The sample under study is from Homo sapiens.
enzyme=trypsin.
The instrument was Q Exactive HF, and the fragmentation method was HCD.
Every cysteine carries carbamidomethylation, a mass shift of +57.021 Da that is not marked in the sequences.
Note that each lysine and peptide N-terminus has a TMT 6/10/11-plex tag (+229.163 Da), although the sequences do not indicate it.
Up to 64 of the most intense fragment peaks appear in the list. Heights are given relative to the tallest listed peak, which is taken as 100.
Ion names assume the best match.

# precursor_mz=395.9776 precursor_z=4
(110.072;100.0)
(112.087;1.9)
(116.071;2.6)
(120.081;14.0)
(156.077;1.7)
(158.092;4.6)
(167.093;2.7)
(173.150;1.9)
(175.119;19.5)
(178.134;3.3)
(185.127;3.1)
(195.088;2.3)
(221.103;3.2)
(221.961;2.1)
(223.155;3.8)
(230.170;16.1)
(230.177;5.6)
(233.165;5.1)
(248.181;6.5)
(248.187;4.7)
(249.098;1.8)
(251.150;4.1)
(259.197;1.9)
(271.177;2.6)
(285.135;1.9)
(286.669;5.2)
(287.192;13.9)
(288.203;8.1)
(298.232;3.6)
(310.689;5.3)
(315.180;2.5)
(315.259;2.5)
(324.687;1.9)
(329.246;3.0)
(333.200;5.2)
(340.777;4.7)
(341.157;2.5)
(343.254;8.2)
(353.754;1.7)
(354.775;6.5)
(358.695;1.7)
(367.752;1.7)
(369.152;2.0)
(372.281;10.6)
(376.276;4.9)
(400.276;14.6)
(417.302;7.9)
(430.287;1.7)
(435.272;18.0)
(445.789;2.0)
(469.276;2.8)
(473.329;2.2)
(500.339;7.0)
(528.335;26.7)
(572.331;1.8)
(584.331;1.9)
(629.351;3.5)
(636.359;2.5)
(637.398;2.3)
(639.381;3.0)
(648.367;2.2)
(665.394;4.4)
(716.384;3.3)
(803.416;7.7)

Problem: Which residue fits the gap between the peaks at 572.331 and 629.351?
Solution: The spacing comes out at 57.020. That corresponds to glycine (G), residue mass 57.021.

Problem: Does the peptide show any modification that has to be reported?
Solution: The answer is no.

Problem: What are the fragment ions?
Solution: 110.072 is imm H; 112.087 is imm R-NH3; 120.081 is imm F; 158.092 is y1-NH3; 167.093 is int(GH-CO); 175.119 is y1; 195.088 is int(GH); 223.155 is int(HL-CO); 230.170 is cleaved tag; 251.150 is int(HL); 259.197 is a1; 271.177 is y2-NH3; 285.135 is int(HF); 286.669 is y4(2+); 287.192 is b1; 288.203 is y2; 315.180 is y5(2+); 324.687 is b4-NH3(2+); 333.200 is b4(2+); 358.695 is y6(2+); 369.152 is int(SSGH); 372.281 is a2; 400.276 is b2; 435.272 is y3; 500.339 is a3; 528.335 is b3; 572.331 is y4; 629.351 is y5; 637.398 is a4; 648.367 is b4-NH3; 665.394 is b4; 716.384 is y6; 803.416 is y7

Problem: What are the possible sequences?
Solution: GLQHLSSGHFLR (prob. 99%)

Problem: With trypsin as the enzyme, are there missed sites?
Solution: It has none.

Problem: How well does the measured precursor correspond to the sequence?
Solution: The theoretical value, m/z 395.9769, yields a relative error of +1.7 ppm.

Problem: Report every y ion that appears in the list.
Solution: y1, y2, y3, y4, y5, y6 and y7.